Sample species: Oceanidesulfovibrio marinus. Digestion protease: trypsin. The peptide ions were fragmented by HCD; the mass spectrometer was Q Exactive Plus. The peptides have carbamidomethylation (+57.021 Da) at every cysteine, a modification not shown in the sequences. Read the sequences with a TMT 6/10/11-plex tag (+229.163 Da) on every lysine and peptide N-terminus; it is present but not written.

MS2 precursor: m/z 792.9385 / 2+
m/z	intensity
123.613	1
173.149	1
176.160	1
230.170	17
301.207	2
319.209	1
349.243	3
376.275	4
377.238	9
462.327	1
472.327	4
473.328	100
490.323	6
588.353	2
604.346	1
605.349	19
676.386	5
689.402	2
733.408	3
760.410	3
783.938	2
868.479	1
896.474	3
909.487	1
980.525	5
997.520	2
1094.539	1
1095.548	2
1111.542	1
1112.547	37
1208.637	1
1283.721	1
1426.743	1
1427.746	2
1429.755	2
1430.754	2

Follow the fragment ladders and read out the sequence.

The 2+ precursor ion, m/z 792.9385, has neutral mass 1583.862 Da.

y series read C-terminus first; origin at water plus a proton (19.018):
y1 376.275: +357.257 = K(+229.16)
y2 473.328: +97.053 = P
y3 588.353: +115.025 = D
y4 689.402: +101.049 = T
y6 909.487: +220.085 = a gap that could be G + Y
y7 980.525: +71.038 = A
y8 1095.548: +115.023 = D
y9 1208.637: +113.089 = L/I
MH+ exceeds the last y ion by 376.23, corresponding to F with the terminal +229.16

b ions read from the N-terminal end; the starting point is a proton (1.007):
b1 377.238: +376.231 = F with the terminal +229.16
b2 490.323: +113.085 = L/I
b3 605.349: +115.026 = D
b4 676.386: +71.037 = A
b5 733.408: +57.022 = G
b6 896.474: +163.066 = Y
b7 997.520: +101.046 = T
b8 1112.547: +115.027 = D
How far from the last b ion to MH+ minus water? 454.31 = a gap that could be K(+229.16) + P

Spectrum assigned to FLDAGYTDPK (calc. 1583.860 Da). The mass differences alone cannot distinguish L from I.

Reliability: almost certain
Peak labels: y1 (376.28), y2 (473.33), y3 (588.35), y4 (689.40), y6 (909.49), y7 (980.53), y8 (1095.55), y9 (1208.64), b1 (377.24), b2 (490.32), b3 (605.35), b4 (676.39), b5 (733.41), b6 (896.47), b7 (997.52), b8 (1112.55), b8-H2O (1094.54), a1 (349.24), a2 (462.33), a6 (868.48), precursor-H2O++ (783.94), whole tag (230.17)